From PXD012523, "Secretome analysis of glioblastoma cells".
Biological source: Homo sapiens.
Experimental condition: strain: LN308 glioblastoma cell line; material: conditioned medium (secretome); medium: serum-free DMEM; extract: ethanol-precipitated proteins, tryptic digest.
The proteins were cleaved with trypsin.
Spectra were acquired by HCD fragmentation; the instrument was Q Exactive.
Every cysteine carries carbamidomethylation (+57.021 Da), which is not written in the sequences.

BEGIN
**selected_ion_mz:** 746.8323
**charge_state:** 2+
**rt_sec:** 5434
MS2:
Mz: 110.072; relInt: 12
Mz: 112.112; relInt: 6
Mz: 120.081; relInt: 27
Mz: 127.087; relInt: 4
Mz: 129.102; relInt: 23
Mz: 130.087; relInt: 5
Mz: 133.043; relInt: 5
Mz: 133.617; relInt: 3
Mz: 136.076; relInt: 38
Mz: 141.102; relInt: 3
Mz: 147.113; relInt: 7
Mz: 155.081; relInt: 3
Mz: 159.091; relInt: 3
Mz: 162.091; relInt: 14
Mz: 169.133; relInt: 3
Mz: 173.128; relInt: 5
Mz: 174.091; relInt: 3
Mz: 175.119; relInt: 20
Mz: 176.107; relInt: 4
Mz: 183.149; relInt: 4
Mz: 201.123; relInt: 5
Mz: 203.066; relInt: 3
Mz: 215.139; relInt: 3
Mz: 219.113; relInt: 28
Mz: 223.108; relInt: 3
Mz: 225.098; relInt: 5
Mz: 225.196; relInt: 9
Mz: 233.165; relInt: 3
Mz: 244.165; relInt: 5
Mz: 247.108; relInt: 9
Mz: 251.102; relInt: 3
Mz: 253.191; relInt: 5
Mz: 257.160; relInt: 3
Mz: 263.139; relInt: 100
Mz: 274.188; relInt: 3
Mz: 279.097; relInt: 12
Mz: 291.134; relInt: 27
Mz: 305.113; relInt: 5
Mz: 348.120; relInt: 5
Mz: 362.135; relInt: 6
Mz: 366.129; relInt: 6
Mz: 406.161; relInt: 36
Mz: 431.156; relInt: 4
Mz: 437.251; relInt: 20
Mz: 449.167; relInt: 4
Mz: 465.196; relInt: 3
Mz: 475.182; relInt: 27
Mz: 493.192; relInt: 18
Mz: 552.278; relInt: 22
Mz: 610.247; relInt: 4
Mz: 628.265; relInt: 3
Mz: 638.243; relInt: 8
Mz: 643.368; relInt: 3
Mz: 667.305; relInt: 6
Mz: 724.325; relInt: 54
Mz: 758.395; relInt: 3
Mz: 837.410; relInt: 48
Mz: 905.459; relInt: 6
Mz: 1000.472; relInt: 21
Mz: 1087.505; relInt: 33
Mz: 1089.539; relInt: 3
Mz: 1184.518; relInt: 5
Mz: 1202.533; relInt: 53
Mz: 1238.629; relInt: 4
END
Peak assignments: 175.119: y1 | 274.188: y2 | 437.251: y3 | 552.278: y4 | 667.305: y5 | 724.325: y6 | 837.410: y7 | 1000.472: y8 | 1087.505: y9 | 1202.533: y10 | 291.134: b2 | 406.161: b3 | 493.192: b4 | 257.160: y2-NH3 | 1184.518: y10-H2O | 475.182: b4-H2O | 638.243: b5-H2O | 263.139: a2 | 465.196: a4 | 203.066: internal DS | 223.108: internal SY-CO | 251.102: internal SY | 279.097: internal YD | 348.120: internal YDS-H2O | 366.129: internal YDS | 136.076: imm(Y)
Top hit: (+26.02)-TYDSYLGDDYVR
Assignment confidence: likely
Not ruled out: nothing close